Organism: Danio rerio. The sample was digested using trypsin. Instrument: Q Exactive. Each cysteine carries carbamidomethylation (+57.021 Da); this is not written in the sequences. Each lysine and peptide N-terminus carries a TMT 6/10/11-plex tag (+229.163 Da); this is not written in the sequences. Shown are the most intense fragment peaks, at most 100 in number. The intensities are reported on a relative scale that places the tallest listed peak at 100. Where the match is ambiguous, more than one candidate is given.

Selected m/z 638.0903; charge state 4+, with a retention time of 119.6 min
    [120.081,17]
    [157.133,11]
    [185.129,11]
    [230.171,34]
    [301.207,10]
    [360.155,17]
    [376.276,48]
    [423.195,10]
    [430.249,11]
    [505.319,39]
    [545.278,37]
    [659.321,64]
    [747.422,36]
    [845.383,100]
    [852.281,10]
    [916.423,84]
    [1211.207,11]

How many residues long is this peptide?
The peptide is 19 residues long.

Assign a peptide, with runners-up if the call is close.
AEDNADALALVFETLNQEK
Estimated confidence: 99%
Could also be: none found

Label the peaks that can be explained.
120.08 = Imm-F; 157.13 = internal AL-CO; 185.13 = internal AL; 230.17 = intact tag; 301.21 = b1; 376.28 = y1; 430.25 = b2; 505.32 = y2; 545.28 = b3; 659.32 = b4; 747.42 = y4; 845.38 = b6; 916.42 = b7

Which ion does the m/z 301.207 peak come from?
The ion at m/z 301.207 is b1, corresponding to the first residue (A), charge 1+.

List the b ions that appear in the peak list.
b1, b2, b3, b4, b6 and b7.

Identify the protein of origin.
Proliferating cell nuclear antigen (pcna, Q9PTP1), residues 92 to 110.